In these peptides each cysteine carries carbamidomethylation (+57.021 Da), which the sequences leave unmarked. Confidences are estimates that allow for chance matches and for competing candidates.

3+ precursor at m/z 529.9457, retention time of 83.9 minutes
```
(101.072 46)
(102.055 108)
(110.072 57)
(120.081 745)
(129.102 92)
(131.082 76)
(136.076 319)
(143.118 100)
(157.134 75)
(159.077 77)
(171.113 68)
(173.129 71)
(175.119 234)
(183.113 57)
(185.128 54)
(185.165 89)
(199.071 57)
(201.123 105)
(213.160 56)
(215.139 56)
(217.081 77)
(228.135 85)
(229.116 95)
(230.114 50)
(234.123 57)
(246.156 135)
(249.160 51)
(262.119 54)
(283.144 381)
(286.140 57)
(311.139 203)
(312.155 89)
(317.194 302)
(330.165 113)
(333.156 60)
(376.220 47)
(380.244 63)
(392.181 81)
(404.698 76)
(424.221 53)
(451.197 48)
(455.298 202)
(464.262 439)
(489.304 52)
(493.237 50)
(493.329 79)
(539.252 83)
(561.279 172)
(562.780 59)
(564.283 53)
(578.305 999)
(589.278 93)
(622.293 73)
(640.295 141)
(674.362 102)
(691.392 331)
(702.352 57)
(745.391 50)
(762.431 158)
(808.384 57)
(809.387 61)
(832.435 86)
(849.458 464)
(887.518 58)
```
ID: FYLDTVSALNFAAR (confidence 0.99)
Modifications: none
Chemical formula: C74H110N18O21
Monoisotopic mass: 1586.8093 Da
Explained intensity: 78%
Protein match: Kinesin-like protein KIF22 (KIF22, Q14807)
Organism: Homo sapiens
Observed mass: 1586.815 Da
Order taken from the database: F1-Y2
Annotation: 578.31 is y5, 120.08 is F immonium, 849.46 is y8, 464.26 is y4, 283.14 is a2, 691.39 is y6, 136.08 is Y immonium, 317.19 is y3, 175.12 is y1, 311.14 is b2, 561.28 is y5-NH3, 762.43 is y7, 640.30 is b5, 246.16 is y2, 330.17 is int(LDT), 201.12 is int(TV), 674.36 is y6-NH3, 312.16 is int(LDT-H2O), 832.44 is y8-NH3, 228.14 is int(LN), 539.25 is b4, 392.18 is int(YLD), 159.08 is int(SA), 217.08 is int(DT), 131.08 is int(SA-CO), 157.13 is int(AL-CO), 622.29 is b5-H2O, 173.13 is int(TV-CO), 333.16 is int(NFA), 234.12 is int(NF-CO), 808.38 is b7-H2O, 199.07 is int(DT-H2O), 183.11 is int(TV-H2O), 185.13 is int(AL), 262.12 is int(NF), 424.22 is b3, 745.39 is y7-NH3

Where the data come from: The sample material stems from Homo sapiens. Experimental condition: extract: whole proteome; method: triplex SILAC (light/medium/heavy), basic reversed-phase fractionation, Q Exactive; silac mix: light DMSO, medium lenalidomide 1 uM, heavy lenalidomide 10 uM; fraction: 05. Protein cleavage by trypsin. Tandem mass spectra were obtained by HCD.